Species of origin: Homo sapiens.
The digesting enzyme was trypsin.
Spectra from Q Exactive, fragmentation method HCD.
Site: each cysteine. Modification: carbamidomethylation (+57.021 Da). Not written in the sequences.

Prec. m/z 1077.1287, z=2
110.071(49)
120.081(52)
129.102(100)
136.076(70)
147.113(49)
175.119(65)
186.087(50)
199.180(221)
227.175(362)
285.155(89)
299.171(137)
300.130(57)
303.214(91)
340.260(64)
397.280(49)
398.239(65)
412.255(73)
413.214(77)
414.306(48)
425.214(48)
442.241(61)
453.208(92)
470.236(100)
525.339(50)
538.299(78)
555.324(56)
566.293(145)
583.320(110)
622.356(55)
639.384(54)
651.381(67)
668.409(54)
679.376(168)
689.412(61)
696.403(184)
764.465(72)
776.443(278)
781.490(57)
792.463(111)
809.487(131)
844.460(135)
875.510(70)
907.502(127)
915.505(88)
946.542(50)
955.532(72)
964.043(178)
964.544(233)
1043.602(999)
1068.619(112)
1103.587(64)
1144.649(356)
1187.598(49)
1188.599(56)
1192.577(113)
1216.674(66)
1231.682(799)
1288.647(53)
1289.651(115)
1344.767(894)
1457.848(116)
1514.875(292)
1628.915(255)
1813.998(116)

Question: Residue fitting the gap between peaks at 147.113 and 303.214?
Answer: Subtraction gives 156.101, which matches the residue mass of arginine (R) (156.101).

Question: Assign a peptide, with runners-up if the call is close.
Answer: LIIGQNGILSTPAVSCIIRK
Match confidence: near certain, 99%

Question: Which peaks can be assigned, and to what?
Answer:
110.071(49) unknown
120.081(52) unknown
129.102(100) y1-H2O
136.076(70) unknown
147.113(49) y1
175.119(65) unknown
186.087(50) int. GQ
199.180(221) a2
227.175(362) b2
285.155(89) int. NGI
299.171(137) int. IGQ
300.130(57) int. GQN
303.214(91) y2
340.260(64) b3
397.280(49) b4
398.239(65) int. NGIL
412.255(73) int. IIGQ
413.214(77) int. IGQN
414.306(48) unknown
425.214(48) unknown
442.241(61) unknown
453.208(92) unknown
470.236(100) unknown
525.339(50) b5
538.299(78) unknown
555.324(56) unknown
566.293(145) unknown
583.320(110) unknown
622.356(55) b6-NH3
639.384(54) b6
651.381(67) unknown
668.409(54) a7
679.376(168) b7-NH3
689.412(61) y5
696.403(184) b7
764.465(72) unknown
776.443(278) y6
781.490(57) a8
792.463(111) b8-NH3
809.487(131) b8
844.460(135) unknown
875.510(70) y7
907.502(127) y17 2+
915.505(88) unknown
946.542(50) y8
955.532(72) y18-NH3 2+
964.043(178) y18 2+
964.544(233) y18 2+ iso1
1043.602(999) y9
1068.619(112) prec-NH3 2+
1103.587(64) unknown
1144.649(356) y10
1187.598(49) unknown
1188.599(56) unknown
1192.577(113) unknown
1216.674(66) unknown
1231.682(799) y11
1288.647(53) unknown
1289.651(115) unknown
1344.767(894) y12
1457.848(116) y13
1514.875(292) y14
1628.915(255) y15
1813.998(116) y17

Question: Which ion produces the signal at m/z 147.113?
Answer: The annotation at m/z 147.113 is y1, which stands for the last residue (K), charge 1+.